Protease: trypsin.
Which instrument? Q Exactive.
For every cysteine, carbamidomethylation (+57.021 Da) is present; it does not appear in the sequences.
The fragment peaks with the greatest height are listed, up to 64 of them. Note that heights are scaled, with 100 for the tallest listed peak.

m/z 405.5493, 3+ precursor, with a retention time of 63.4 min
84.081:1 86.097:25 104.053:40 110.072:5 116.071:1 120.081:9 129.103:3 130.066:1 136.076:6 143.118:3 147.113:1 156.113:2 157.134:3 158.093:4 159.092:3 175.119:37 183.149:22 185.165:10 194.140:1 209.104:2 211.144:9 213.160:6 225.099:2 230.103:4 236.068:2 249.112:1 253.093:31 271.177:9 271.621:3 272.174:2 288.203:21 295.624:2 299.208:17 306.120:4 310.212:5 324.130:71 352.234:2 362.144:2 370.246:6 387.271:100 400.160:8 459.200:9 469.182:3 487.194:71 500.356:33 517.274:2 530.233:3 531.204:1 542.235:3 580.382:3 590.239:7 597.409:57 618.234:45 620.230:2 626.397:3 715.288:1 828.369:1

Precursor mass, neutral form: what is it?
The neutral mass is 1213.626 Da, from (m/z − 1.00728) × 3.

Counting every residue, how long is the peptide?
The peptide is 10 residues long.

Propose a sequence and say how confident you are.
DHAYMPIVIR
How sure: 99%
Other possibilities: nothing close

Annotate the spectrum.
{"387.271": "y3", "324.130": "b3", "487.194": "b4", "597.409": "y5", "618.234": "b5", "104.053": "immonium M", "175.119": "y1", "500.356": "y4", "253.093": "b2", "86.097": "immonium L/I", "183.149": "int. PI-CO", "288.203": "y2", "299.208": "y5++", "185.165": "int. IV-CO", "459.200": "a4", "271.177": "y2-NH3", "211.144": "int. PI", "590.239": "a5", "136.076": "immonium Y", "213.160": "int. IV", "370.246": "y3-NH3", "310.212": "int. PIV", "110.072": "immonium H", "306.120": "b3-H2O", "158.093": "y1-NH3", "469.182": "b4-H2O", "580.382": "y5-NH3", "225.099": "a2", "209.104": "int. HA", "828.369": "b7", "194.140": "y3++", "715.288": "b6"}

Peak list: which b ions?
b2, b3, b4, b5, b6 and b7.

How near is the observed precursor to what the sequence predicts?
Calculated m/z 405.5499 implies an error of -1.4 ppm.